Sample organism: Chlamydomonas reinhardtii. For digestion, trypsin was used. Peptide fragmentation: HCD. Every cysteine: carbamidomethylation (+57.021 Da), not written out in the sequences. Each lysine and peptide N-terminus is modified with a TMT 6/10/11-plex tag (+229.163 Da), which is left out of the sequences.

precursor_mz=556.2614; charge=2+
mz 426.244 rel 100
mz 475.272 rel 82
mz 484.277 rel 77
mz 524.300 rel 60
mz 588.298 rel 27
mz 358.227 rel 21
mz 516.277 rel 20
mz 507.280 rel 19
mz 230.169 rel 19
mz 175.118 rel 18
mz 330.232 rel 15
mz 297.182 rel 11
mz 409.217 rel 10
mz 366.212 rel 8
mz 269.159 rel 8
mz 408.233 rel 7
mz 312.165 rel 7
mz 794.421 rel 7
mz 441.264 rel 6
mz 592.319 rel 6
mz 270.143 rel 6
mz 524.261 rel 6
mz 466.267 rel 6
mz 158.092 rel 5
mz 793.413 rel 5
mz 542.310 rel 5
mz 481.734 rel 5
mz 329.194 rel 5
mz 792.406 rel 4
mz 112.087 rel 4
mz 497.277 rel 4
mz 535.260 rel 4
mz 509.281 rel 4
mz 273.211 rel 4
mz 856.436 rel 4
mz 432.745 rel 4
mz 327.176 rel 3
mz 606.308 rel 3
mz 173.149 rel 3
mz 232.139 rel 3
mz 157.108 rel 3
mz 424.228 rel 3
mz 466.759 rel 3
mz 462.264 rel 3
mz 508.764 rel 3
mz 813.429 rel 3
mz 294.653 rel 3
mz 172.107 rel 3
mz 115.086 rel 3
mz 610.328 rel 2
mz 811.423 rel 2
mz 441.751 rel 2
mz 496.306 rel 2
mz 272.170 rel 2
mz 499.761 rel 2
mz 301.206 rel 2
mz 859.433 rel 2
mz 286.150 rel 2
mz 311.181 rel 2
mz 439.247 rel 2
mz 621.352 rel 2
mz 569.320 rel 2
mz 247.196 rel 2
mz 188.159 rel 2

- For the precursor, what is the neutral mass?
  1110.508 Da; that is (m/z − 1.00728) times 2.

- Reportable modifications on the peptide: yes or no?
  Affirmative: oxidation on M2 and phosphorylation on T3.

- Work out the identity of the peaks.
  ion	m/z
Imm-R-NH3	112.087
y1-H2O	157.108
y1-NH3	158.092
y1	175.118
cleaved tag	230.169
y2	232.139
y3-H2O	311.181
y3-NH3	312.165
y3	329.194
a1	330.232
b1	358.227
y4-H2O	408.233
y4-NH3	409.217
y4	426.244
b2-CH4SO	441.264
y5-H3PO4	509.281
prec-CH4SO²⁺	524.261
b3-H3PO4	588.298

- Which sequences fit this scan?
  QM(ox)T(ph)PPGR - 99%

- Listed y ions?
  y1, y2, y3 and y4.

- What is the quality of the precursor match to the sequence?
  Computed m/z 556.2621, giving -1.2 ppm error.

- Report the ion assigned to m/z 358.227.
  m/z 358.227: b1, the first residue (Q), charge 1+.

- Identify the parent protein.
  Uncharacterized protein (CHLRE_02g084150v5, A0A2K3E0P6), residues 2052 to 2058.